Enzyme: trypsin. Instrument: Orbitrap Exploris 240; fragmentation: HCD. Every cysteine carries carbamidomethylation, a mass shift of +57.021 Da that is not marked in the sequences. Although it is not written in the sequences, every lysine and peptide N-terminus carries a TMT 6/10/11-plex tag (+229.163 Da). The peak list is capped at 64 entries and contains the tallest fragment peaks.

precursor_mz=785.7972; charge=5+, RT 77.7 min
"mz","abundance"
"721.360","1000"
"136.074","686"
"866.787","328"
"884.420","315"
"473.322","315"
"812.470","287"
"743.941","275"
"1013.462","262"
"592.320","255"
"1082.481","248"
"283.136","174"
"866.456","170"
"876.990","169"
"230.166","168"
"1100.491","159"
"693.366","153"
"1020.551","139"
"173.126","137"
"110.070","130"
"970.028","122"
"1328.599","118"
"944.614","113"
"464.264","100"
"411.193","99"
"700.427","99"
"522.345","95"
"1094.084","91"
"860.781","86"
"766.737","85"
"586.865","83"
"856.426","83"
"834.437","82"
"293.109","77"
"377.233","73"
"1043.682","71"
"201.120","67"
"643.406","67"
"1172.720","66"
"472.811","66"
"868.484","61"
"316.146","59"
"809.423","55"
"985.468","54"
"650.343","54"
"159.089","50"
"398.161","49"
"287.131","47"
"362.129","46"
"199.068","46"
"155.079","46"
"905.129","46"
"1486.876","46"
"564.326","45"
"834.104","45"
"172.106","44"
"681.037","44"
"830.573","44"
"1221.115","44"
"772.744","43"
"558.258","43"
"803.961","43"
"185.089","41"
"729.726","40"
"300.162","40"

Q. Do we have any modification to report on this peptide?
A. No, there is none to report.

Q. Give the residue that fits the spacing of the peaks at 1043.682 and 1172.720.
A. A gap of 129.038 fits glutamate (E), residue mass 129.043.

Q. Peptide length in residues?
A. The peptide is 27 residues long.

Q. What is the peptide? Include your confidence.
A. FSQEYESIDPGQQFTWEHSNLEVNKPK
Certainty: 99%

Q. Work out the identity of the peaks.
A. 110.07 [immonium H] | 136.07 [immonium Y] | 155.08 [int(PG)] | 159.09 [immonium W] | 173.13 [int(SI-CO)] | 201.12 [int(SI)] | 230.17 [whole tag] | 283.14 [int(PGQ)] | 293.11 [int(EY)] | 316.15 [int(SID)] | 377.23 [b1+] | 398.16 [int(DPGQ)] | 411.19 [int(PGQQ)] | 464.26 [b2+] | 472.81 [y4++] | 473.32 [y2+] | 522.35 [y5++] | 558.26 [int(PGQQF)] | 564.33 [a3+] | 586.87 [y6++] | 592.32 [b3+] | 643.41 [y7++] | 693.37 [a4+] | 700.43 [y8++] | 721.36 [b4+] | 729.73 [y14+++] | 743.94 [y9++] | 803.96 [y10-NH3++] | 812.47 [y10++] | 830.57 [y3+] | 834.10 [y17+++] | 834.44 [y17+++ 13C] | 856.43 [a5+] | 866.46 [y18+++] | 866.79 [y18+++ 13C] | 868.48 [y11-NH3++] | 876.99 [y11++] | 884.42 [b5+] | 944.61 [y4+] | 970.03 [y12++] | 985.47 [a6+] | 1013.46 [b6+] | 1020.55 [y13++] | 1043.68 [y5+] | 1082.48 [b7-H2O+] | 1094.08 [y14++] | 1100.49 [b7+] | 1172.72 [y6+] | 1328.60 [b9+] | 1486.88 [y9+]

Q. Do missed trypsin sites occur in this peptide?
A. There are none.